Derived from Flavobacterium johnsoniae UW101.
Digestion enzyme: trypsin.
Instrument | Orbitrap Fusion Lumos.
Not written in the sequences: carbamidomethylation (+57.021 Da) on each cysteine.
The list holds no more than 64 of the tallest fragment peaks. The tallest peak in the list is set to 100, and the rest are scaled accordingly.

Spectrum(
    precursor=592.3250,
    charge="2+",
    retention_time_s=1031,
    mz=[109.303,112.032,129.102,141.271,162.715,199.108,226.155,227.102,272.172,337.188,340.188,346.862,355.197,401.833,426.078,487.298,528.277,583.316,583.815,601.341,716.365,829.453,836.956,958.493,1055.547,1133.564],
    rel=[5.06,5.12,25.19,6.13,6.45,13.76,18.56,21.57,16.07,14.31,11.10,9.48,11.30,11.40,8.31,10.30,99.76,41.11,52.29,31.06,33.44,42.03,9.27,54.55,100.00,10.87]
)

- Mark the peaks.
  {"272.172": "y2", "487.298": "y4", "601.341": "y5", "716.365": "y6", "829.453": "y7", "958.493": "y8", "1055.547": "y9", "528.277": "y9++", "226.155": "b2", "355.197": "b3", "337.188": "b3-H2O", "583.815": "parent-NH3++", "199.108": "PE-CO internal", "227.102": "PE internal", "340.188": "PEI internal"}

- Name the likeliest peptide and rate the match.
  KPEIDNSKPR, high

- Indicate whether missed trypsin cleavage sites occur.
  No.

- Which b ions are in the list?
  b2 and b3.

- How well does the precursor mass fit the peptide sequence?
  Taking 592.3251 as the calculated m/z, the error equals -0.2 ppm.